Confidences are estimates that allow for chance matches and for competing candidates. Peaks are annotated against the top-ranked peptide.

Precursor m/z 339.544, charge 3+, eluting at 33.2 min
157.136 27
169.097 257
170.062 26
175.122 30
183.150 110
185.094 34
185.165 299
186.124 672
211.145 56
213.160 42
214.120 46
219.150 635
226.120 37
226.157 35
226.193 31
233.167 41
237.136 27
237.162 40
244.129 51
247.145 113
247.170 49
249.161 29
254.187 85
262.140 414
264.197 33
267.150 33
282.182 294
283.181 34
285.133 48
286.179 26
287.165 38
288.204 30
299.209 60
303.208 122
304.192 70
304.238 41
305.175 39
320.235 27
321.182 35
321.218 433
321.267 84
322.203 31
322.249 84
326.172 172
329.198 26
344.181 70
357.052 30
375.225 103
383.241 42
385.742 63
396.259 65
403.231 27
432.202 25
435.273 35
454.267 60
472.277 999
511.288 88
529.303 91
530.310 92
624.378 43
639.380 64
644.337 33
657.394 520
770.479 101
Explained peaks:
262.140 y2 +DK
375.225 y3 +I
472.277 y4 +P
657.394 y5 +K[+57.0215]
329.198 y5^2+
770.479 y6 +I
385.742 y6^2+
435.273 y7^2+ +V
247.145 b2 +FV
244.129 y2-H2O
454.267 y4-H2O
639.380 y5-H2O
219.150 a2
183.150 internal-PI-CO
185.165 internal-VI-CO
211.145 internal-PI
213.160 internal-VI
299.209 internal-IK[+57.0215]
326.172 internal-PID
396.259 internal-IK[+57.0215]P
511.288 internal-K[+57.0215]PID
Plausible peptides: {"FVIK[+57.0215]PIDK": "75%"}

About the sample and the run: organism=Rattus rattus. Sample details: treatment: vehicle (DMSO). The enzyme used for digestion was trypsin. Precursors were fragmented using HCD; instrument: LTQ Orbitrap Elite.